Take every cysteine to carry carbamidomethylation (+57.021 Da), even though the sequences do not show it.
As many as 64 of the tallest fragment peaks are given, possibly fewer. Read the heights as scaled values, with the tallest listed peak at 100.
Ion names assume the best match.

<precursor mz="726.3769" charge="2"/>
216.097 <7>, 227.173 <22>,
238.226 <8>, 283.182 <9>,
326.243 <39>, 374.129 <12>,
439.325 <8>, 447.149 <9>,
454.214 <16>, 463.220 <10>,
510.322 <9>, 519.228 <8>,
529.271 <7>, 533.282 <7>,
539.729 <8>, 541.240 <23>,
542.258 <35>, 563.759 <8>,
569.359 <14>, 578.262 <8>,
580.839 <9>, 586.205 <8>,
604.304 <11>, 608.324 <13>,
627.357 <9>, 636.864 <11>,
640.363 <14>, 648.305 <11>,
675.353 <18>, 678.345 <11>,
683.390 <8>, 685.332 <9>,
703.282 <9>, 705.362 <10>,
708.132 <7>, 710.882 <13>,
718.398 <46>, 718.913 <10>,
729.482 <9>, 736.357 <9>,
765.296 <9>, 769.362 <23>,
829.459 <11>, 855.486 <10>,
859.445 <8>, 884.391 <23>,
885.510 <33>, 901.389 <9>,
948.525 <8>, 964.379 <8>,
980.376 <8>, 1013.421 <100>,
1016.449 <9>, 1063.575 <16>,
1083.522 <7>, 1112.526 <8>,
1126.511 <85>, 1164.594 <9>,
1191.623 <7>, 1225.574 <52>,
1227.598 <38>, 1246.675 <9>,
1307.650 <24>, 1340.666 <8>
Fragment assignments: {"b2": 227.173, "b3": 326.243, "b4": 439.325, "y3": 454.214, "int DISF": 463.220, "y4": 541.240, "y9 2+": 563.759, "b6": 683.390, "y6": 769.362, "y7": 884.391, "y8": 1013.421, "y9": 1126.511, "y10": 1225.574}
Sequence: ILVIEDDISFCK
Confidence: 0.99
Lower-ranked matches: none found
PTMs: only the fixed ones | Molecular formula: C65H106N14O21S | Explained intensity: 40% | Bond coverage: 7 of 11

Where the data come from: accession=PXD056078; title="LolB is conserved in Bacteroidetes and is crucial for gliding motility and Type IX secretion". Material from Flavobacterium johnsoniae was analysed. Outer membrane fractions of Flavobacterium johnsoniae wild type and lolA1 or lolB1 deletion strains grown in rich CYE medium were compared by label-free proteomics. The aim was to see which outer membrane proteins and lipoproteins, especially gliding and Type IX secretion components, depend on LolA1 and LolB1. The protease here was trypsin. Note that the instrument was timsTOF Pro.